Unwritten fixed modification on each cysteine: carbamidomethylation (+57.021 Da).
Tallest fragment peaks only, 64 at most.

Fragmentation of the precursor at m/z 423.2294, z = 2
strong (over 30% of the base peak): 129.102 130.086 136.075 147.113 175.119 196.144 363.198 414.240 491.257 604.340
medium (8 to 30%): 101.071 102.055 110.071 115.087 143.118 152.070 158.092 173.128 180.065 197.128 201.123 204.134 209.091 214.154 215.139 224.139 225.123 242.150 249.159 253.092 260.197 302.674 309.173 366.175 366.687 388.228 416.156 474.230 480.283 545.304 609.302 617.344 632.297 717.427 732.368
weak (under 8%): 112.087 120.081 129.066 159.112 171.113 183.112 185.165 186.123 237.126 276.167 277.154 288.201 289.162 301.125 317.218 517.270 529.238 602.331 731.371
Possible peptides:
#1 IDHYLGK (confidence 90%)
Modifications: none
Elemental formula: C39H60N10O11
Mass error: -0.1 ppm
Explained intensity: 31%
Bonds covered: 6 of 6
Observed mass: 844.444 Da
Peaks accounted for: imm(H) = 110.07; y1-H2O = 129.10; y1-NH3 = 130.09; imm(Y) = 136.08; y1 = 147.11; y2-H2O = 186.12; a2 = 201.12; y2 = 204.13; y5++ = 309.17; y3 = 317.22; b3 = 366.18; y6++ = 366.69; int. DHY = 416.16; y4 = 480.28; b4 = 529.24; y5 = 617.34; y6 = 732.37
Looks chimeric with: QLIQSTR (2+, m/z 423.25): y1 = 175.12; b2 = 242.15; y2 = 276.17; y3 = 363.20; y4 = 491.26; y5 = 604.34; y6 = 717.43

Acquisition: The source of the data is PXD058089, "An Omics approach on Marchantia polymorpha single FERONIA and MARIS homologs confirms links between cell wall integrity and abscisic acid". Species sampled: Marchantia polymorpha. The peptides result from digestion with trypsin. The measurements used Q Exactive Plus as the mass spectrometer and HCD for fragmentation.